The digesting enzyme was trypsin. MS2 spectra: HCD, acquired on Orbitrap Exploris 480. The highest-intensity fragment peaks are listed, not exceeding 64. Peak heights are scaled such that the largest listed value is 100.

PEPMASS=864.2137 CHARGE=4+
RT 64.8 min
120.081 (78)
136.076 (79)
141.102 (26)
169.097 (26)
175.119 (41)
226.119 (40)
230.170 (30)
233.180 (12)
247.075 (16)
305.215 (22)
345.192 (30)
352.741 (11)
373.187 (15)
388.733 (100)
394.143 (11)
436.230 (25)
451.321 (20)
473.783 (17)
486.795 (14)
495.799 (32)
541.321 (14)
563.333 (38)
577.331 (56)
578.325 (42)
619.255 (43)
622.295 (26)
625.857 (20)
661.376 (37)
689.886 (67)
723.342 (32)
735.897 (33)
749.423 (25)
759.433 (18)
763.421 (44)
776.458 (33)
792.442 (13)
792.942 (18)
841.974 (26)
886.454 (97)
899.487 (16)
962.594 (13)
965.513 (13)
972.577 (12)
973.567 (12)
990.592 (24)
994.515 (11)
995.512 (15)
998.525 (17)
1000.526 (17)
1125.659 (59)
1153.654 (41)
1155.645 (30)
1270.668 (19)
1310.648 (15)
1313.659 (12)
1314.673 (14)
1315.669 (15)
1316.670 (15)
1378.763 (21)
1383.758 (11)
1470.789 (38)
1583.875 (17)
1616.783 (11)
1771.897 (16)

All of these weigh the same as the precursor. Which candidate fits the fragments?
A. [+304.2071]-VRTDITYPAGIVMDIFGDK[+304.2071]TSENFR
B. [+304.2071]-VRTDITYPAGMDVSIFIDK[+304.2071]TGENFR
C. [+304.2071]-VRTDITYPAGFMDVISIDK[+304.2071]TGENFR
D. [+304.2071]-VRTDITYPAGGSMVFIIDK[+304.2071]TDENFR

[+304.2071]-VRTDITYPAGFMDVISIDK[+304.2071]TGENFR, labeled C. Looking at matched b and y ions, we get 12 for A, 18 for B, 27 for C and 12 for D.

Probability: 99%
Annotation: y1 +R at 175.119, y3 +NF at 436.230, y5 +GE at 622.295, y6 +T at 723.342, y7 +K[+304.2071] at 1155.645, y7++ at 578.325, y8 +D at 1270.668, y9 +I at 1383.758, y10 +S at 1470.789, y10++ at 735.897, y11 +I at 1583.875, y11++ at 792.442, y12++ +V at 841.974, y13++ +D at 899.487, b4 at 776.458, b4++ at 388.733, b6 +IT at 990.592, b6++ at 495.799, b7 +Y at 1153.654, b7++ at 577.331, b8++ +P at 625.857, b9++ +A at 661.376, b10 +G at 1378.763, b10++ at 689.886, b11++ +F at 763.421, b13 +MD at 1771.897, b13++ at 886.454, b4-NH3 at 759.433, b6-H2O at 972.577, b6-NH3 at 973.567, b6-H2O++ at 486.795, a6 at 962.594, a7 at 1125.659, int PA-CO at 141.102, int PA at 169.097, int PAG at 226.119, int MD at 247.075, int PAGF at 373.187, int FMD at 394.143, int PAGFMD at 619.255, F immonium at 120.081, Y immonium at 136.076, intact tag at 305.215, y11++ 13C at 792.942